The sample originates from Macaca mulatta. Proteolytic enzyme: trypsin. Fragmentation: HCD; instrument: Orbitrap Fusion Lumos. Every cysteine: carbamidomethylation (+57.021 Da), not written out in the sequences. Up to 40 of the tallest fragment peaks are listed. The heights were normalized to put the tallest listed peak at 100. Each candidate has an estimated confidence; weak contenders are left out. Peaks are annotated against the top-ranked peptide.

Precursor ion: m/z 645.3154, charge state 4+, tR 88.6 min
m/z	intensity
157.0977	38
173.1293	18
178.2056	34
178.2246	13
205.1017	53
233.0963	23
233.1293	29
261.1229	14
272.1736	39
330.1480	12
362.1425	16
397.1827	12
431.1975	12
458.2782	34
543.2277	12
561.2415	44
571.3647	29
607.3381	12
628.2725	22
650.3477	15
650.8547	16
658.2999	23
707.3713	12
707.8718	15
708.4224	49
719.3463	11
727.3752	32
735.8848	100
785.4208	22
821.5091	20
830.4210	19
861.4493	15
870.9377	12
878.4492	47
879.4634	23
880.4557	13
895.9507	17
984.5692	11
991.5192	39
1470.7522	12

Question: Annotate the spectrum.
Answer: y2 (272.1736), y4 (458.2782), y5 (571.3647), y6 (708.4224), y7 (821.5091), y8 (984.5692), y11++ (650.3477), y12++ (707.3713), y13 (1470.7522), y13++ (735.8848), y14++ (785.4208), y16++ (879.4634), b2 (233.0963), b3 (362.1425), b5 (561.2415), b6 (658.2999), y13-NH3++ (727.3752), y16-NH3++ (870.9377), b5-H2O (543.2277), a2 (205.1017), int. VG (157.0977), y11++ 13C (650.8547), y12++ 13C (707.8718)

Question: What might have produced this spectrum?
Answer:
1. TMEAQPYSTVGNSNNYLHLSVPR (prob. 0.99)

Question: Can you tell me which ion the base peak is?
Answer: m/z: 735.8848 | Ion: y13++ | Description: the last 13 residues (GNSNNYLHLSVPR), charge 2+

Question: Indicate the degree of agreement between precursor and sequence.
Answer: The error is +1.7 ppm, given a calculated m/z of 645.3143.